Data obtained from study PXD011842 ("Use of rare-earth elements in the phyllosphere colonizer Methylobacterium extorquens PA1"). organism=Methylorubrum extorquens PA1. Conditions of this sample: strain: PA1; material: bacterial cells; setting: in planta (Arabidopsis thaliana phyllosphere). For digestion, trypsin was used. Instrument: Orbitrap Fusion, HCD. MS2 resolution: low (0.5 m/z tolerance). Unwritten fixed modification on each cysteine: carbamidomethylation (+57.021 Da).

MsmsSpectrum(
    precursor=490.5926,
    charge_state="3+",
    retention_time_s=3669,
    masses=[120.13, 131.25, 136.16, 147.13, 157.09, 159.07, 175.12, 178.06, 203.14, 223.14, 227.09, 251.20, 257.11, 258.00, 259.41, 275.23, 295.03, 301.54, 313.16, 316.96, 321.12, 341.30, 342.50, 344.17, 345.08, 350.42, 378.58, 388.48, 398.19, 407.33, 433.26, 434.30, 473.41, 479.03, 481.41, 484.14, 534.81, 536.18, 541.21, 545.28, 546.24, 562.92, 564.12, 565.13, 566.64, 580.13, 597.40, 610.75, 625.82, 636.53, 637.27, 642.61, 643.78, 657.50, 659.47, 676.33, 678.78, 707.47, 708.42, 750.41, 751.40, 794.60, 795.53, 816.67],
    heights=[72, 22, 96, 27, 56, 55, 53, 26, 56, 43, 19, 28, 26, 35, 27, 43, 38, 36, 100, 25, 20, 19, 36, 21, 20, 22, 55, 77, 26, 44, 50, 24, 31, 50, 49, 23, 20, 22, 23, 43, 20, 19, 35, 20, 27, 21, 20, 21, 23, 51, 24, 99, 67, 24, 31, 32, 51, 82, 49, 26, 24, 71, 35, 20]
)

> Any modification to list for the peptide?
No.

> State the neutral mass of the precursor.
The value is 1468.756 Da, the product of (m/z − 1.00728) and 3.

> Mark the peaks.
y(1) = 147.13 | y(2) = 275.23 | y(3) = 388.48 | y(5) = 636.53 | y(6) = 707.47 | y(7) = 794.60 | y(7)++ = 398.19 | y(11)++ = 610.75 | b(2) = 251.20 | b(6) = 676.33 | a(2) = 223.14 | imm F = 120.13 | imm Y = 136.16 | y(6) iso1 = 708.42 | y(7) iso1 = 795.53

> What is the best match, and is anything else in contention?
YSPSQISAFTLQK
Match probability: 99%